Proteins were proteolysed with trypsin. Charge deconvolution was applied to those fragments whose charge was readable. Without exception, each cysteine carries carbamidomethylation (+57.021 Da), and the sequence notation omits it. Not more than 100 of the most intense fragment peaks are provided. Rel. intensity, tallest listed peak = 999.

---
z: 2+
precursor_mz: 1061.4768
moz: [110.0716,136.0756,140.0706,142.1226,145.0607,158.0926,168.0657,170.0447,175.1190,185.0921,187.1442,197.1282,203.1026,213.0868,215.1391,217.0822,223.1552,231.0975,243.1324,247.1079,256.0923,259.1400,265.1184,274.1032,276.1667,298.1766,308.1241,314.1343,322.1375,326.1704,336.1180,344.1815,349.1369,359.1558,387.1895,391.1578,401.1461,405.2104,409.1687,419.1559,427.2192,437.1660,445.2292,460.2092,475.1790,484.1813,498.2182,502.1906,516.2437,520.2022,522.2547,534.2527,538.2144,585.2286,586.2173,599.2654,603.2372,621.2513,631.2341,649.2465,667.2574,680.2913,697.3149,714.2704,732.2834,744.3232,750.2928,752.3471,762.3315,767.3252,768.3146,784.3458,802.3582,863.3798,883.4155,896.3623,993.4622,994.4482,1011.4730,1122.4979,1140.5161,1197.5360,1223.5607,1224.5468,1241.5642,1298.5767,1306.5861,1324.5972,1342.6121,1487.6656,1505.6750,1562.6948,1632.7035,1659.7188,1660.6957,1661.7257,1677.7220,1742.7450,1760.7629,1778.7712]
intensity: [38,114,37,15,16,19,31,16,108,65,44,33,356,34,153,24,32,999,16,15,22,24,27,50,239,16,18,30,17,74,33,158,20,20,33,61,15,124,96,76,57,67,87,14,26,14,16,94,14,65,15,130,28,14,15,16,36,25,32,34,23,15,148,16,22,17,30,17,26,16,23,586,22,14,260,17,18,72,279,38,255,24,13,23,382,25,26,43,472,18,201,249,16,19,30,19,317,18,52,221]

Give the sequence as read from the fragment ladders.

Charge 2+ and m/z 1061.4768 put the neutral mass of the precursor at 2120.939 Da.

From a start of water plus a proton (19.018), the y ions read from the C-terminal end:
y1 175.1190: +156.1012 = R
y2 276.1667: +101.0477 = T
y3 405.2104: +129.0437 = E
y4 534.2527: +129.0423 = E
y5 697.3149: +163.0622 = Y
y6 784.3458: +87.0309 = S
y7 883.4155: +99.0697 = V
y8 1011.4730: +128.0575 = Q
y9 1140.5161: +129.0431 = E
y10 1241.5642: +101.0481 = T
y11 1342.6121: +101.0479 = T
y12 1505.6750: +163.0629 = Y
y13 1562.6948: +57.0198 = G
y14 1677.7220: +115.0272 = perhaps D
y15 1778.7712: +101.0492 = T
Interval from the last y ion to the full peptide (MH+): 343.18 = a gap, not read here

b series from the N-terminal end, starting value H+ (1.007):
b2 231.0975: +230.0902 = a gap consistent with E + T, or M + V
b3 344.1815: +113.0840 = L/I
b4 445.2292: +101.0477 = T

These singly charged ions give only part of the sequence: <230.0902>LT<115.0272>GYTTEQVSYEETR. Read L as L or I.

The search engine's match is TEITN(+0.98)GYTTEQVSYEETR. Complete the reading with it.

TE accounts for the 230.0902 gap (calc. 230.090).
N(+0.98) accounts for the 115.0272 gap (calc. 115.027).
Total: 2120.939 Da calculated, 2120.939 Da from the precursor.

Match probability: 0.99
Interpreted peaks: 231.0975 -> b2, 784.3458 -> y6, 1342.6121 -> y11, 1241.5642 -> y10, 203.1026 -> a2, 1677.7220 -> y14, 1011.4730 -> y8, 883.4155 -> y7, 1140.5161 -> y9, 1562.6948 -> y13, 276.1667 -> y2, 1778.7712 -> y15, 1505.6750 -> y12, 344.1815 -> b3, 215.1391 -> IT internal, 697.3149 -> y5, 534.2527 -> y4, 405.2104 -> y3, 136.0756 -> immonium Y, 175.1190 -> y1, 445.2292 -> b4, 326.1704 -> b3-H2O, 994.4482 -> y8-NH3, 437.1660 -> TN(+0.98)GY internal, 427.2192 -> b4-H2O, 1760.7629 -> y15-H2O, 274.1032 -> TN(+0.98)G internal, 187.1442 -> IT-CO internal, 1324.5972 -> y11-H2O, 1122.4979 -> y9-H2O, 213.0868 -> b2-H2O, 197.1282 -> IT-H2O internal, 387.1895 -> ITN(+0.98)G internal, 336.1180 -> N(+0.98)GY internal, 1660.6957 -> y14-NH3, 265.1184 -> YT internal, 762.3315 -> b7-H2O, 217.0822 -> TN(+0.98) internal, 259.1400 -> y2-NH3, 1224.5468 -> y10-NH3, 256.0923 -> TN(+0.98)G-H2O internal, 359.1558 -> TEQ internal, 1659.7188 -> y14-H2O, 1661.7257 -> y14-NH3 isotope, 158.0926 -> y1-NH3, 1487.6656 -> y12-H2O, 993.4622 -> y8-H2O, 322.1375 -> GYT internal, 767.3252 -> y6-NH3, 599.2654 -> b6-H2O, 243.1324 -> EI internal, 247.1079 -> YT-H2O internal, 680.2913 -> y5-NH3, 863.3798 -> b8-H2O, 516.2437 -> y4-H2O, 460.2092 -> TTEQ internal, 1223.5607 -> y10-H2O